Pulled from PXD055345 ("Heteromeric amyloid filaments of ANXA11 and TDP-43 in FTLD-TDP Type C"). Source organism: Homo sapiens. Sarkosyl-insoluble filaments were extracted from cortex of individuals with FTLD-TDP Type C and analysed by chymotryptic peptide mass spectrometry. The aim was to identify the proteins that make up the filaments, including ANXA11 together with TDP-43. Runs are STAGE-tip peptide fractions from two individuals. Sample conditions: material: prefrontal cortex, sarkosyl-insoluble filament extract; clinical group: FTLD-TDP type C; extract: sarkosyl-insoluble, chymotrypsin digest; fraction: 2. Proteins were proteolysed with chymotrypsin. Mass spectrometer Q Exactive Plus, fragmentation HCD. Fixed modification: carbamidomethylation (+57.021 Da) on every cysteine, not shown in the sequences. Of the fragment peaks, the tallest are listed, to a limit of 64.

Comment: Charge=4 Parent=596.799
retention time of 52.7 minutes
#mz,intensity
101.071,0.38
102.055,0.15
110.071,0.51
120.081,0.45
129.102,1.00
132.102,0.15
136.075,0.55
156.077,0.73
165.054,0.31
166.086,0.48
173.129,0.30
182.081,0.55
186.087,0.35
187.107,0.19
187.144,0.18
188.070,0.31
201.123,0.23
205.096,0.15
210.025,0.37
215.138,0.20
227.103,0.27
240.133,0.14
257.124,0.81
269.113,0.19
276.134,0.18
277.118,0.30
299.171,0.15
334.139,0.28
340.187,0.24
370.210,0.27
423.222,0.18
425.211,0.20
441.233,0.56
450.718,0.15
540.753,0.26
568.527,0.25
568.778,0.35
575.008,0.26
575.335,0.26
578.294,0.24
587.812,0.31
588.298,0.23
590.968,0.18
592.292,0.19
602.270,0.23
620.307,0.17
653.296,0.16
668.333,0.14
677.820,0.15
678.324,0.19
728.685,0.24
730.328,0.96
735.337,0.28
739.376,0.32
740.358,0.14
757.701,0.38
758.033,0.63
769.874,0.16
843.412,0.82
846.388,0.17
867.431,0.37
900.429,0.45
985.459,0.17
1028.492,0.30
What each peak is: 182.081 [y1 +Y], 269.113 [y2 +S], 425.211 [y3 +R], 668.333 [y5 +KD], 739.376 [y6 +A], 867.431 [y7 +Q], 620.307 [y10 2+ +CLV], 677.820 [y11 2+ +D], 735.337 [y12 2+ +D], 728.685 [y18 3+], 757.701 [y19 3+ +S], 568.527 [y19 4+], 201.123 [b2 +LS], 653.296 [b11 2+], 173.129 [a2], 592.292 [parent-H2O 4+], 299.171 [int. VQA], 101.071 [imm(Q)], 102.055 [imm(E)], 136.075 [imm(Y)], 568.778 [y19 4+ isotope], 678.324 [y11 2+ isotope], 758.033 [y19 3+ isotope]
Candidate sequences:
#1 LSSKEKEIDDCLVQAKDRSY, confident, 99%
PTMs: only the fixed ones
Matched intensity: 32%
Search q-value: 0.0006
Protein: Receptor expression-enhancing protein 1 (REEP1, Q9H902)
Protein positions: 96-115
Measured neutral mass: 2383.167 Da
Residues the ladder does not order: S3-I8, L12-V13, K16-D17